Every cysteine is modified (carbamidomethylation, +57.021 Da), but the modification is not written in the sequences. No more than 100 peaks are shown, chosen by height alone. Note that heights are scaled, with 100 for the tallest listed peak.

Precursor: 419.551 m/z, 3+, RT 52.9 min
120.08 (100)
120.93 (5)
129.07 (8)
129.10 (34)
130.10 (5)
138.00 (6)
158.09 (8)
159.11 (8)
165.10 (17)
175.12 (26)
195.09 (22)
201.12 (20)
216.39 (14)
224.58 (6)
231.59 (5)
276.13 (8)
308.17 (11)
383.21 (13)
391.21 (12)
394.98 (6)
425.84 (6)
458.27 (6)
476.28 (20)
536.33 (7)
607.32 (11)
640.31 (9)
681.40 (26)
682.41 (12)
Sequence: FQIDIEQAHR [0.90]
PTMs: none | Chemical formula: C55H85N17O17 | Calculated mass: 1255.6309 Da | Source protein: Guanosine-5'-triphosphate,3'-diphosphate pyrophosphatase (gppA, B4F1V2) | Protein positions: 320-329 | Taxon: Proteus mirabilis | Neutral mass: 1255.631 Da | Residues whose order the peaks leave open: F1-Q2, I3-I5, E6-Q7, A8-H9
Annotation: 175.12 [y1], 383.21 [y3], 640.31 [y5], 276.13 [b2], 158.09 [y1-NH3], 120.08 [imm(F)]

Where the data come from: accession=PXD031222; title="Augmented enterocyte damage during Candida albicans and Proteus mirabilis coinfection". Species in the dataset: Candida albicans and Proteus mirabilis HI4320. Conditions of this sample: strain: HI4320; medium: KBM cell culture medium; treatment: none (unconditioned medium); time: 5 h. Protease: trypsin. MS used: Q Exactive HF.